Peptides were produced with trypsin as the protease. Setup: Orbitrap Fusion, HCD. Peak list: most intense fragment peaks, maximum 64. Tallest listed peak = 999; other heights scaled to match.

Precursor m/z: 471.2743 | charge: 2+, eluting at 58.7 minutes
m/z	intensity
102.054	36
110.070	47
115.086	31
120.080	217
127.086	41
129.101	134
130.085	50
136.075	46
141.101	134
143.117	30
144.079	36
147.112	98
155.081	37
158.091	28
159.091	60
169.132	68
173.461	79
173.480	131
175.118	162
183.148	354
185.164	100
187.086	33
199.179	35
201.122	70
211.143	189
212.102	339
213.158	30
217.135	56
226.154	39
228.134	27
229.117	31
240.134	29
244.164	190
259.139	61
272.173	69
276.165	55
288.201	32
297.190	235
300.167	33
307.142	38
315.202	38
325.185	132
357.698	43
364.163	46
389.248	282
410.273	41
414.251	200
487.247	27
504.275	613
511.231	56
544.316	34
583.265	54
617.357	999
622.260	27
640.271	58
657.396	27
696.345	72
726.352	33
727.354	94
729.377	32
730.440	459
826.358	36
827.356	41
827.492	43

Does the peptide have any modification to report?
None.

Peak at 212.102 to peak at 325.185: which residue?
Observed 113.083, residue mass 113.084, matched to leucine or isoleucine (L/I).

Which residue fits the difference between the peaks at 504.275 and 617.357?
The spacing comes out at 113.082. That corresponds to leucine or isoleucine (L/I), residue mass 113.084.

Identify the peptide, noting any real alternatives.
GGPLIDLTR, probability 0.99

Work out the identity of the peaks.
y5 = 617.357, y4 = 504.275, y6 = 730.440, int(PL-28) = 183.148, b3 = 212.102, y3 = 389.248, a4 = 297.190, y7(2+) = 414.251, int(PL) = 211.143, y1 = 175.118, b4 = 325.185, int(ID-28) = 201.122, y2-17 = 259.139, y2 = 276.165, y7 = 827.492, int(GP-28) = 127.086, int(GP) = 155.081, int(ID) = 229.117, y1-17 = 158.091, y4-17 = 487.247